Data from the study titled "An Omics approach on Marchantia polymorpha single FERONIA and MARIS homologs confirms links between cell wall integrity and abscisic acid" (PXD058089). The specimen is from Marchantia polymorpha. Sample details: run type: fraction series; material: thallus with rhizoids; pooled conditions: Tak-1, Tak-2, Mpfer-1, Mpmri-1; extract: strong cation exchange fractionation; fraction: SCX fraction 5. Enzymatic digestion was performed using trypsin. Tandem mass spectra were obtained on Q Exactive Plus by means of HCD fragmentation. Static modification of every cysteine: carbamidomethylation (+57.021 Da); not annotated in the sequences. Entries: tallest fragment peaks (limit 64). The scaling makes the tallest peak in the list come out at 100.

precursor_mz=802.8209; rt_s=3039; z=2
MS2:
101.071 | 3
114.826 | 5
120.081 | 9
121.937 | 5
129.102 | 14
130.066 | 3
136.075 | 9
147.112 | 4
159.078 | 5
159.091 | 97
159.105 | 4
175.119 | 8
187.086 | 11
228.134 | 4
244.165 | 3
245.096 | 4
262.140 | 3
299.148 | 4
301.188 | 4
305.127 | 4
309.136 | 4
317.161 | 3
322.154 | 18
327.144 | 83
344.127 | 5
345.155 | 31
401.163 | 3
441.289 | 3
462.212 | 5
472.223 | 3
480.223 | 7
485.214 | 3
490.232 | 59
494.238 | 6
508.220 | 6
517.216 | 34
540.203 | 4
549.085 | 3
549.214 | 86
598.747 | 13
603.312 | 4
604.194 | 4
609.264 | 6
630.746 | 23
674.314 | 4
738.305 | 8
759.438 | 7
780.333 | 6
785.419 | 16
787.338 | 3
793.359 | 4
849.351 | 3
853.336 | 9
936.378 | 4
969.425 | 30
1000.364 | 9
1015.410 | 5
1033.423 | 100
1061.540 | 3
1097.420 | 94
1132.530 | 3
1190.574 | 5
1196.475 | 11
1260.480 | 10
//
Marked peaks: y1+ +R 175.119, y4+ +M[+15.9949]TA 494.238, y5+ +D 609.264, y6+ +E 738.305, y7+ +D 853.336, y8+ +M[+15.9949] 1000.364, y9+ +P 1097.420, y9++ 549.214, y10+ +Y 1260.480, y10++ 630.746, b2+ +GT 159.078, b3+ +W 345.155, b4+ +Y 508.220, y6-CH4SO+ 674.314, y9-CH4SO+ 1033.423, y9-CH4SO++ 517.216, y10-CH4SO++ 598.747, b3-H2O+ 327.144, a3+ 317.161, a4+ 480.223, int PM[+15.9949] 245.096, int PM[+15.9949]DED 604.194, Imm-Y 136.075, Imm-W 159.091
Best hit: GTWYPM[+15.9949]DEDM[+15.9949]TAR
Confidence: high, 99%
Modified residues: oxidation on M6 and oxidation on M10
Theoretical neutral mass: 1603.6283 Da
Bonds covered: 9 of 12
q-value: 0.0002
From protein: Acetyl-coenzyme A carboxylase carboxyl transferase subunit beta, chloroplastic (accD, P12217)
Location: 92-104
Protein's organism: Marchantia polymorpha